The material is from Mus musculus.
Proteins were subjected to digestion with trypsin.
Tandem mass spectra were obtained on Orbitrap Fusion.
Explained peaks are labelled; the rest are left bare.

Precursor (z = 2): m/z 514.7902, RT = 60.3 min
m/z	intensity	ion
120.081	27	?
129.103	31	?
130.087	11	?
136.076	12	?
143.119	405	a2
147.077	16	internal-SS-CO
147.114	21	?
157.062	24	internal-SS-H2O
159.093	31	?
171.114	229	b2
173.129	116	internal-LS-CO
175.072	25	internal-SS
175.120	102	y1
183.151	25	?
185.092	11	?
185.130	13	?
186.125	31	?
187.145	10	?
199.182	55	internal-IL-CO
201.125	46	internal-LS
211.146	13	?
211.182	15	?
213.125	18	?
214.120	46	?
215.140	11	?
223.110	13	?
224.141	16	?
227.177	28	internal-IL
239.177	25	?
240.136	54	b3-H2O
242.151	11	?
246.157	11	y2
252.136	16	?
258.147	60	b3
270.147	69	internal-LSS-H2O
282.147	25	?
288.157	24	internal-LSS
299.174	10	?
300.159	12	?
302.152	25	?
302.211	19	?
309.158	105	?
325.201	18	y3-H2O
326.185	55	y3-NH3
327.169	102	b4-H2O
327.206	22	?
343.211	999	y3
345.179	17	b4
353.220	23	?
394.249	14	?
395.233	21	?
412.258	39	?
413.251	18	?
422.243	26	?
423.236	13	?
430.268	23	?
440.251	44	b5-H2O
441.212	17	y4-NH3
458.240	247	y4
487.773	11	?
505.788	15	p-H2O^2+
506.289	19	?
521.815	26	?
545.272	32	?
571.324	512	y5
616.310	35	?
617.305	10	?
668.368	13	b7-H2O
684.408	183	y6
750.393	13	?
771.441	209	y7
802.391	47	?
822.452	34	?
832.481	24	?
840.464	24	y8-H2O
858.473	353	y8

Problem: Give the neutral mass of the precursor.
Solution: Result 1027.566 Da; calc: (m/z − 1.00728) × 2.

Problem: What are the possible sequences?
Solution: GLSSILDPAR (prob. 99%)

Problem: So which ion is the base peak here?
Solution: m/z 343.211 = y3; the last 3 residues (PAR), charge 1+.

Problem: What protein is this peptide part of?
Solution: Rho guanine nucleotide exchange factor 1 (Arhgef1, Q61210), residues 262 to 271.

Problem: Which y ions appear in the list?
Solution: y1, y2, y3, y4, y5, y6, y7 and y8.

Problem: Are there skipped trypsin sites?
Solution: Missed cleavages: none.